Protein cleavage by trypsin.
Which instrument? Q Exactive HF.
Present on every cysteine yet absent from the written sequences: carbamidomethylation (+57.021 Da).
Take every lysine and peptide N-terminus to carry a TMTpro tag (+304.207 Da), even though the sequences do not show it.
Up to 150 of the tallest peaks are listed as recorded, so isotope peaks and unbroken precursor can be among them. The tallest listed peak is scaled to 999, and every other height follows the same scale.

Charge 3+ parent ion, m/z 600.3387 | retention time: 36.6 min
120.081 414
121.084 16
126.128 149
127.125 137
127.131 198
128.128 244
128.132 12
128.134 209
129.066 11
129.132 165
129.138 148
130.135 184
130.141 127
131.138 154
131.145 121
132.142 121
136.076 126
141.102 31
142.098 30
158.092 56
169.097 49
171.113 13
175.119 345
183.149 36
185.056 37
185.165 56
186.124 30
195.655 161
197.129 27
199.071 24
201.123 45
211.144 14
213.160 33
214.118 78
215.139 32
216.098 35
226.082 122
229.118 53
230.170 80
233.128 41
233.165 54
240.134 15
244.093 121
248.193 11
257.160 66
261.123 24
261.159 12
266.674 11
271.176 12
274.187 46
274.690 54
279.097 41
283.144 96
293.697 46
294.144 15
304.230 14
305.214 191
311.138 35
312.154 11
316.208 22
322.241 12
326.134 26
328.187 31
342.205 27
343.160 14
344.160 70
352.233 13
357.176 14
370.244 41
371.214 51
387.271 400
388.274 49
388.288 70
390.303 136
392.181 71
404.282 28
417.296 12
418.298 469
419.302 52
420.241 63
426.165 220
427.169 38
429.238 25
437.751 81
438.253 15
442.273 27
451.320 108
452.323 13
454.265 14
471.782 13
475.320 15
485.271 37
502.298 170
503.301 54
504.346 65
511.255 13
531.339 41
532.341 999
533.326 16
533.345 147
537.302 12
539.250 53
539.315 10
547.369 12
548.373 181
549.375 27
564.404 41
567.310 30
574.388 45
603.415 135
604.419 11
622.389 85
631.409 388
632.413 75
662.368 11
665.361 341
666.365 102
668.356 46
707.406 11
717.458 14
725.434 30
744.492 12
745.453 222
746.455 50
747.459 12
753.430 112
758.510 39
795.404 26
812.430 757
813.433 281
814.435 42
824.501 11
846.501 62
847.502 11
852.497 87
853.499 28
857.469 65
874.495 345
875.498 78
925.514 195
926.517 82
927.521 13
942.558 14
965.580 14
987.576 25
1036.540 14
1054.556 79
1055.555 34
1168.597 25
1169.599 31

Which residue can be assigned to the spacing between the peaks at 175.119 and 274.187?
Subtraction gives 99.068, which matches the residue mass of valine (V) (99.068).

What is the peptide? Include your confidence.
INVNEIFYDLVR
Confidence: 0.99

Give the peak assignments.
120.081 is imm(F) | 121.084 is imm(F) M+1 | 126.128 is tag reporter | 127.125 is tag reporter | 127.131 is tag reporter | 128.128 is tag reporter | 128.132 is tag reporter | 128.134 is tag reporter | 129.132 is tag reporter | 129.138 is tag reporter | 130.135 is tag reporter | 130.141 is tag reporter | 131.138 is tag reporter | 131.145 is tag reporter | 132.142 is tag reporter | 136.076 is imm(Y) | 158.092 is y1-NH3 | 175.119 is y1 | 185.165 is internal LV-CO | 186.124 is internal NV-CO | 201.123 is internal DL-CO | 213.160 is internal LV | 214.118 is internal NV | 216.098 is internal NE-CO | 226.082 is internal NE-H2O | 229.118 is internal DL | 233.165 is internal IF-CO | 244.093 is internal NE | 257.160 is y2-NH3 | 261.159 is internal IF | 274.187 is y2 | 279.097 is internal YD | 283.144 is internal FY-CO | 305.214 is cleaved tag | 311.138 is internal FY | 328.187 is internal DLV | 343.160 is internal VNE | 357.176 is internal NEI | 370.244 is y3-NH3 | 387.271 is y3 | 388.274 is y3 M+1 | 390.303 is a1 | 392.181 is internal YDL | 418.298 is b1 | 419.302 is b1 M+1 | 426.165 is internal FYD | 427.169 is internal FYD M+1 | 485.271 is y4-NH3 | 502.298 is y4 | 503.301 is y4 M+1 | 504.346 is a2 | 532.341 is b2 | 533.345 is b2 M+1 | 539.250 is internal IFYD | 603.415 is a3 | 604.419 is a3 M+1 | 631.409 is b3 | 632.413 is b3 M+1 | 665.361 is y5 | 666.365 is y5 M+1 | 717.458 is a4 | 745.453 is b4 | 746.455 is b4 M+1 | 747.459 is b4 M+2 | 795.404 is y6-NH3 | 812.430 is y6 | 813.433 is y6 M+1 | 814.435 is y6 M+2 | 846.501 is a5 | 847.502 is a5 M+1 | 857.469 is b5-NH3 | 874.495 is b5 | 875.498 is b5 M+1 | 925.514 is y7 | 926.517 is y7 M+1 | 927.521 is y7 M+2 | 987.576 is b6 | 1036.540 is y8-H2O | 1054.556 is y8 | 1055.555 is y8 M+1 | 1168.597 is y9 | 1169.599 is y9 M+1

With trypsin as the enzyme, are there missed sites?
Count: 0.

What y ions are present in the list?
y1, y2, y3, y4, y5, y6, y7, y8 and y9.

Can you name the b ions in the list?
b1, b2, b3, b4, b5 and b6.